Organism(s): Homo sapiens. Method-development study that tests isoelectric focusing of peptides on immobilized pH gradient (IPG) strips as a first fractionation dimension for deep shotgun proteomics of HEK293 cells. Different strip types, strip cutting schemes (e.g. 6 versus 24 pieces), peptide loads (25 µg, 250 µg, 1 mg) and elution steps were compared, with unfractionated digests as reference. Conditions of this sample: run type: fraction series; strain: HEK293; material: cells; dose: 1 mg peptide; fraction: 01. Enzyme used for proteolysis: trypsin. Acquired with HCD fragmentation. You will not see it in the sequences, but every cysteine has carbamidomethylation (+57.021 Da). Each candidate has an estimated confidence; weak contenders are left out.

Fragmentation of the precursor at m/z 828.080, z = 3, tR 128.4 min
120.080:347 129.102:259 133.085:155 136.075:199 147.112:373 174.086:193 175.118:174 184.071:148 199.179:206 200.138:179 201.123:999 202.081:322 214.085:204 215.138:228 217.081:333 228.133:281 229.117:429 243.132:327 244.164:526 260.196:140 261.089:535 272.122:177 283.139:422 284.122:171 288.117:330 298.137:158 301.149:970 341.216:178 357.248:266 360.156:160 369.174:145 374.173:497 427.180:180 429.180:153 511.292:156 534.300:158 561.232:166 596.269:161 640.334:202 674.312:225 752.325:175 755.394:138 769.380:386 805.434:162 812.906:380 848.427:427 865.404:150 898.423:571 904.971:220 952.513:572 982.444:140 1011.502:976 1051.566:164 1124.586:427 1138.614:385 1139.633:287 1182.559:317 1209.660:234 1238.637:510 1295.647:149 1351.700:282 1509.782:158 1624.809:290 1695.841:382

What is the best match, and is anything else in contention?
NSVMELIAN(deam)GTLNILEEENHIK
Probability: 99%
Other contenders: none found

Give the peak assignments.
ion	m/z
y1-H2O	129.102
y1	147.112
a2	174.086
b2-H2O	184.071
int. LN-CO	200.138
b2	202.081
int. TL	215.138
int. LN	228.133
int. EL	243.132
y2	260.196
int. ME	261.089
b3-H2O	283.139
b3-NH3	284.122
b3	301.149
int. LNI	341.216
int. VME	360.156
int. MEL	374.173
y4	511.292
b5	561.232
y5	640.334
b6	674.312
y13(2+)	755.394
y6	769.380
y14(2+)	812.906
y15(2+)	848.427
y7	898.423
y16(2+)	904.971
y17-H2O(2+)	952.513
y8	1011.502
y9	1124.586
y10	1238.637
y11	1351.700
y13	1509.782
y14	1624.809
y15	1695.841